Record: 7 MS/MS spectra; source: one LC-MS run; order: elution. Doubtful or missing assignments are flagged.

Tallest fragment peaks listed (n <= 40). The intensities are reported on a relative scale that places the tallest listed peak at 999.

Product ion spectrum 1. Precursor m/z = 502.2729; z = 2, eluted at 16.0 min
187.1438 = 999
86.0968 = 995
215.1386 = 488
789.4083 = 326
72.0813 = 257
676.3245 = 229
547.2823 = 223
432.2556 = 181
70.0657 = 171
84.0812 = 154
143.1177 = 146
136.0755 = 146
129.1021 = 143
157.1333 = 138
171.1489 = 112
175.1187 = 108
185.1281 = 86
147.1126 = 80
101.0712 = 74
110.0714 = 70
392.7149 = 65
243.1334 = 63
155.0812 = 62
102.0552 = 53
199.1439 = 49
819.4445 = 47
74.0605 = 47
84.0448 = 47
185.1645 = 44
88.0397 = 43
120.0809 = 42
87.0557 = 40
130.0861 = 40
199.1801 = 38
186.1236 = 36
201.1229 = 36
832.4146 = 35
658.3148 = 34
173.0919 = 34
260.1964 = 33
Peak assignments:
y_1 +R	175.12
y_4 +GVT	432.26
y_5 +N[Deamidated]	547.28
y_6 +E	676.32
y_7 +L	789.41
b_2 +TL	215.14
y_6-H2O	658.31
a_1	74.06
a_2	187.14
int. VT	201.12
int. LE	243.13
V immonium	72.08
E-H2O immonium	84.04
L/I immonium	86.10
E immonium	102.06
Candidate sequences:
* TLLEN[Deamidated]GVTR (confidence 0.99)
Explained intensity: 68% | Source protein: Alanine racemase (Cthe_2697, A3DIW7)

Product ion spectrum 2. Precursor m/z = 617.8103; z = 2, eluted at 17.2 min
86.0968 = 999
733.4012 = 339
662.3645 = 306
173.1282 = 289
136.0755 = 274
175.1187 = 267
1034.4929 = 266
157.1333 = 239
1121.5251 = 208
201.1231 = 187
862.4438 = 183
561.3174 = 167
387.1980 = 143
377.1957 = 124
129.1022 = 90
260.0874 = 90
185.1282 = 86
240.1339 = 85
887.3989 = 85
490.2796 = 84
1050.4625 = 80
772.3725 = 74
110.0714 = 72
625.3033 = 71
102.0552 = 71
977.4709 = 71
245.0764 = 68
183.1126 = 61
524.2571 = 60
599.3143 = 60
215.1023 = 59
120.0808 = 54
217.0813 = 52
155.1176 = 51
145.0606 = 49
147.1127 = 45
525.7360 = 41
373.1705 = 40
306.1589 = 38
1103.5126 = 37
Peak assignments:
y_1 +R	175.12
y_2 +M	306.16
y_3 +A	377.20
y_4 +I	490.28
y_5 +A	561.32
y_6 +T	662.36
y_7 +A	733.40
y_8 +E	862.44
y_9 +N[Deamidated]	977.47
y_10 +G	1034.49
y_11 +S	1121.53
b_2 +LS	201.12
b_4 +GN[Deamidated]	373.17
y_11-H2O	1103.51
b_2-H2O	183.11
b_3-H2O	240.13
a_2	173.13
int. SG	145.06
int. AI-CO	157.13
int. AI	185.13
int. N[Deamidated]E-CO	217.08
int. N[Deamidated]E	245.08
int. SGN[Deamidated]	260.09
L/I immonium	86.10
E immonium	102.06
Candidate sequences:
* LSGN[Deamidated]EATAIAMR (confidence 0.99)
Explained intensity: 78% | Source protein: Pyruvate flavodoxin/ferredoxin oxidoreductase domain protein (Cthe_2392, A3DI15)

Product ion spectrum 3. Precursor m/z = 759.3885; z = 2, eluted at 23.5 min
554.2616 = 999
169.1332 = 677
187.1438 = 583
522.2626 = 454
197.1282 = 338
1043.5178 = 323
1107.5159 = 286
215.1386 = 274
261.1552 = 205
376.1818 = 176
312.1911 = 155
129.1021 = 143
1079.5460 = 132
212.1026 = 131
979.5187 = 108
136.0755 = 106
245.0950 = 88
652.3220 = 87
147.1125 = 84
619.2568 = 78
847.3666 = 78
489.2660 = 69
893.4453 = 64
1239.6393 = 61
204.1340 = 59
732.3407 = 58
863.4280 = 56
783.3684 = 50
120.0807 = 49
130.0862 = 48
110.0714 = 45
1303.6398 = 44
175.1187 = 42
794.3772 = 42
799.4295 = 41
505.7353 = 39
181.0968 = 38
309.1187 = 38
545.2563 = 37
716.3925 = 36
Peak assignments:
y_1 +R	175.12
y_6	794.38
y_7 +V	893.45
y_9 +SV	1079.55
b_2 +NP	212.10
b_3-NH3	309.12
Candidate sequences:
* NPNISVVW[Trp->Kynurenin]NSEVR (confidence 0.35)

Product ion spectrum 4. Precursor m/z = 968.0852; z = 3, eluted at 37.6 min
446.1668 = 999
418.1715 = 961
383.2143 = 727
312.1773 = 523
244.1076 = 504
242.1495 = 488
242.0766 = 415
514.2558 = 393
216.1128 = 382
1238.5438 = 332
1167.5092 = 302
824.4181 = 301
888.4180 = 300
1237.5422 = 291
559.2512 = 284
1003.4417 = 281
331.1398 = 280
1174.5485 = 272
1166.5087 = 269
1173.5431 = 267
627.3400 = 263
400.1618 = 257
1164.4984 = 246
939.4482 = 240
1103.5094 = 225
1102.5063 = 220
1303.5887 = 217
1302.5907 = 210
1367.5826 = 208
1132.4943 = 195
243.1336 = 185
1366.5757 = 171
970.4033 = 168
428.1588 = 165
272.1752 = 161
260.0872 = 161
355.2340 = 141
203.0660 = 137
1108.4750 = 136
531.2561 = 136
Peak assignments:
y_2 +HR	312.18
y_3 +A	383.21
y_4 +M	514.26
y_5 +L	627.34
y_7 +NM[Oxidation]	888.42
y_8 +D	1003.44
y_9 +Y	1166.51
y_10 +A	1237.54
y_11 +E	1366.58
y_16²⁺	970.40
y_18²⁺ +LY	1108.48
b_2 +DS	203.07
b_3 +G	260.09
b_4 +W	446.17
b_5 +I	559.25
y_7-CH4SO	824.42
y_8-CH4SO	939.45
y_9-CH4SO	1102.51
y_10-CH4SO	1173.54
y_11-CH4SO	1302.59
b_3-H2O	242.08
b_4-H2O	428.16
a_4	418.17
a_5	531.26
int. GW-CO	216.11
int. IQ	242.15
int. GW	244.11
int. SGW	331.14
int. IQL	355.23
y_9-CH4SO isotope	1103.51
y_9 isotope	1167.51
y_10-CH4SO isotope	1174.55
y_10 isotope	1238.54
y_11-CH4SO isotope	1303.59
y_11 isotope	1367.58
Candidate sequences:
* DSGWIQLYSENNQ[Deamidated]EAYDNM[Oxidation]LMAHR (confidence 0.35)
* DSGWIQLYSEN[Deamidated]NQEAYDNM[Oxidation]LMAHR (confidence 0.30)
* DSGWIQLYSENN[Deamidated]QEAYDNM[Oxidation]LMAHR (confidence 0.30)
The peaks do not settle the modification site.
Source protein: Pyruvate flavodoxin/ferredoxin oxidoreductase domain protein (Cthe_2392, A3DI15)

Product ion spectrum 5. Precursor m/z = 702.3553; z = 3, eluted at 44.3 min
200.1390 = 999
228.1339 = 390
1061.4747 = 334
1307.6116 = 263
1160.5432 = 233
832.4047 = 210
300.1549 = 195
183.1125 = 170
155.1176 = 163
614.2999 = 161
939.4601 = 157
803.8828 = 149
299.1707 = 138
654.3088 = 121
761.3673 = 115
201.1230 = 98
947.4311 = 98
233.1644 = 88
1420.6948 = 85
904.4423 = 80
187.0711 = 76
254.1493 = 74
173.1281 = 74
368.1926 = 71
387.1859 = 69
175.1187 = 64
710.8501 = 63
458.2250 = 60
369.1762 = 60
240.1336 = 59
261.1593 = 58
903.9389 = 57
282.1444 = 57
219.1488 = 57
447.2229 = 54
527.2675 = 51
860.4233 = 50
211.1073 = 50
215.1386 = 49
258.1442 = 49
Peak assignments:
y_1 +R	175.12
y_4 +ASH[Carbamidomethyl]	527.27
y_5 +S	614.30
y_6 +F	761.37
y_7 +A	832.40
y_8 +D	947.43
y_9 +N	1061.47
y_10 +V	1160.54
y_11 +F	1307.61
y_11²⁺	654.31
y_12 +I	1420.69
y_12²⁺	710.85
y_14²⁺ +GE	803.88
y_15²⁺ +L	860.42
y_16²⁺ +S	903.94
y_17²⁺ +A	939.46
b_2 +NI	228.13
b_3 +A	299.17
b_2-NH3	211.11
b_3-NH3	282.14
b_4-H2O	368.19
b_4-NH3	369.18
a_2	200.14
int. SL-CO	173.13
int. SL-H2O	183.11
int. GE	187.07
int. SL	201.12
int. IF-CO	233.16
int. SLG-H2O	240.13
int. SLG	258.14
int. IF	261.16
int. LGE	300.15
int. SLGE	387.19
int. GEIF	447.22
y_16²⁺ isotope	904.44
Candidate sequences:
* NIASLGEIFVNDAFSASH[Carbamidomethyl]R (confidence 0.70)

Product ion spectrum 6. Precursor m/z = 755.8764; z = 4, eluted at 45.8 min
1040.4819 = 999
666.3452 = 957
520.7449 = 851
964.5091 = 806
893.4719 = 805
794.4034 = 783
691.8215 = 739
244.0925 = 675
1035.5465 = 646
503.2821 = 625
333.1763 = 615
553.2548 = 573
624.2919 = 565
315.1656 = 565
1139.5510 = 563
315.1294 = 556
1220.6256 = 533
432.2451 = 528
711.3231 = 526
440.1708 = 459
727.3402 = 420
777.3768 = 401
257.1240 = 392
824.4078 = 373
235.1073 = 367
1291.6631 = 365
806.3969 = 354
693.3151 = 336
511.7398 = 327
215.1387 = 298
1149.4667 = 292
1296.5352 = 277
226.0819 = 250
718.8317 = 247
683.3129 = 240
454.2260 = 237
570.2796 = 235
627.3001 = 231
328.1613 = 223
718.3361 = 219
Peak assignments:
y_3 +EGK	333.18
y_4 +V	432.25
y_5 +A	503.28
y_6 +Y	666.35
y_7 +Q	794.40
y_8 +V	893.47
y_9 +A	964.51
y_10 +A	1035.55
y_12 +GQ	1220.63
y_13 +A	1291.66
b_5	553.25
b_6 +A	624.29
b_7 +S	711.32
b_8 +L	824.41
b_10 +TD	1040.48
b_10²⁺	520.74
b_11 +V	1139.55
b_11²⁺	570.28
b_12²⁺ +N	627.30
b_13²⁺ +E	691.82
b_14²⁺ +A	727.34
y_3-H2O	315.17
y_7-NH3	777.38
b_7-H2O	693.32
b_8-H2O	806.40
b_9-H2O²⁺	454.23
b_10-H2O²⁺	511.74
b_13-NH3²⁺	683.31
b_14-H2O²⁺	718.34
b_14-NH3²⁺	718.83
int. LT	215.14
int. NE-H2O	226.08
int. AY	235.11
int. NE	244.09
int. AGQ	257.12
int. NEA	315.13
int. AGQA	328.16
Candidate sequences:
* C[Propionamide]AAHVASLTDVNEAYLAGQAAVQYAVEGK (confidence 0.70)

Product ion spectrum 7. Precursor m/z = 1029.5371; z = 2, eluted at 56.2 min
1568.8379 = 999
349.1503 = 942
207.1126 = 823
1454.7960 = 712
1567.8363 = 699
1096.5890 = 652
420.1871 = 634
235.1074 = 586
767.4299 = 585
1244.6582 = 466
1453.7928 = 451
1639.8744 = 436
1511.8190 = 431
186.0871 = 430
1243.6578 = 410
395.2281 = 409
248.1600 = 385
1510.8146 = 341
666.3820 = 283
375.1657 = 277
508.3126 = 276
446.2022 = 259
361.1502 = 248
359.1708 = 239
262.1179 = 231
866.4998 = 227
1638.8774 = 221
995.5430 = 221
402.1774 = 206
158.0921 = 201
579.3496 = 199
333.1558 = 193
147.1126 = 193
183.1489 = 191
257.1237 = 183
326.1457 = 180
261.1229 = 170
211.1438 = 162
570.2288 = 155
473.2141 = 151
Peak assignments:
y_1 +K	147.11
y_2 +T	248.16
y_3 +F	395.23
y_4 +L	508.31
y_5 +A	579.35
y_6 +S	666.38
y_7 +T	767.43
y_8 +V	866.50
y_9 +E	995.54
y_10 +T	1096.59
y_11 +F	1243.66
y_13 +PL	1453.79
y_14 +G	1510.81
y_15 +G	1567.84
y_16 +A	1638.88
b_2 +SF	235.11
b_3 +N	349.15
b_4 +A	420.19
b_4-H2O	402.18
b_5-H2O	473.21
a_2	207.11
int. NA-CO	158.09
int. PL-CO	183.15
int. NA	186.09
int. PL	211.14
int. NAA	257.12
int. FN	262.12
int. FNA	333.16
y_11 isotope	1244.66
y_13 isotope	1454.80
y_14 isotope	1511.82
y_15 isotope	1568.84
y_16 isotope	1639.87
Candidate sequences:
* SFNAAGGPLFTEVTSALFTK (confidence 0.99)
Explained intensity: 90% | Source protein: Pyruvate flavodoxin/ferredoxin oxidoreductase domain protein (Cthe_2392, A3DI15)

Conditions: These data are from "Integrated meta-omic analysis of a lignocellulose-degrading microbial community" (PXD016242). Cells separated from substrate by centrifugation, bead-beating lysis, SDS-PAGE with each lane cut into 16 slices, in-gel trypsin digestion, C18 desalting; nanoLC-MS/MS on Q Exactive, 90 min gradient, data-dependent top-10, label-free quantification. Recorded for this sample: organism: SEM1b microbial consortium (Ruminiclostridium thermocellum, Coprothermobacter proteolyticus, Methanothermobacter thermautotrophicus and others); material: cells from culture; medium: spruce cellulose medium; time: 13 h. Digest: trypsin. Which instrument and fragmentation? Q Exactive and HCD.